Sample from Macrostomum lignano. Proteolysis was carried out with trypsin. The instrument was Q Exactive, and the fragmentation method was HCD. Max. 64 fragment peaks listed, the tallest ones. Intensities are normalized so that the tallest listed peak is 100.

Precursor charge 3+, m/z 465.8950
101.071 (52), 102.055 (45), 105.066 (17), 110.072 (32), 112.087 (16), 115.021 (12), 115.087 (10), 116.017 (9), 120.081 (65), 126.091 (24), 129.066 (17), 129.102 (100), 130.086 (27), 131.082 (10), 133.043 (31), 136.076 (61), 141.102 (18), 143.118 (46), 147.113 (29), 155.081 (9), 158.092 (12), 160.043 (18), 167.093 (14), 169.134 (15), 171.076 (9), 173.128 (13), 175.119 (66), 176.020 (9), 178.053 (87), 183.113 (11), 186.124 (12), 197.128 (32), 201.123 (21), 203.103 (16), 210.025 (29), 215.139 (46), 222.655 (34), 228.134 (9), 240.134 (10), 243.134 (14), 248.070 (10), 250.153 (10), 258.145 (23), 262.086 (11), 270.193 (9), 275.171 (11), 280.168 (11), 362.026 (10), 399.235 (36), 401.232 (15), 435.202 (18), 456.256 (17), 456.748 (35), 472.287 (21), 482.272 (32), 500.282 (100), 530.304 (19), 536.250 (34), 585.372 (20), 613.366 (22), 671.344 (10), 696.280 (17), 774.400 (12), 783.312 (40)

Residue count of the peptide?
The peptide has 11 residues.

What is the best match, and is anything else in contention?
RLETISC[Carbamidomethyl]TC[Carbamidomethyl]QK
Estimated probability: 99%

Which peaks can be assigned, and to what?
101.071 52 immonium Q
102.055 45 immonium E
105.066 17 ?
110.072 32 ?
112.087 16 immonium R-NH3
115.021 12 ?
115.087 10 ?
116.017 9 ?
120.081 65 ?
126.091 24 ?
129.066 17 ?
129.102 100 y1-H2O
130.086 27 y1-NH3
131.082 10 ?
133.043 31 immonium C(cam)
136.076 61 ?
141.102 18 ?
143.118 46 ?
147.113 29 y1
155.081 9 ?
158.092 12 ?
160.043 18 ?
167.093 14 ?
169.134 15 ?
171.076 9 ?
173.128 13 ?
175.119 66 ?
176.020 9 ?
178.053 87 ?
183.113 11 ?
186.124 12 ?
197.128 32 ?
201.123 21 ?
203.103 16 ?
210.025 29 ?
215.139 46 ?
222.655 34 ?
228.134 9 ?
240.134 10 ?
243.134 14 ?
248.070 10 ?
250.153 10 ?
258.145 23 y2-NH3
262.086 11 ?
270.193 9 b2
275.171 11 y2
280.168 11 ?
362.026 10 ?
399.235 36 b3
401.232 15 ?
435.202 18 y3
456.256 17 ?
456.748 35 ?
472.287 21 a4
482.272 32 b4-H2O
500.282 100 b4
530.304 19 ?
536.250 34 y4
585.372 20 a5
613.366 22 b5
671.344 10 ?
696.280 17 y5
774.400 12 ?
783.312 40 y6

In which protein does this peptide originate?
GON domain-containing protein (A0A1I8G1P9), residues 1835 to 1845.

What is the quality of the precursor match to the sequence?
Error -1.0 ppm vs. calculated m/z 465.8955.

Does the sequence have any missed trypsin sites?
Yes: after R1 (1 in all).

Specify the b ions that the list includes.
b2, b3, b4 and b5.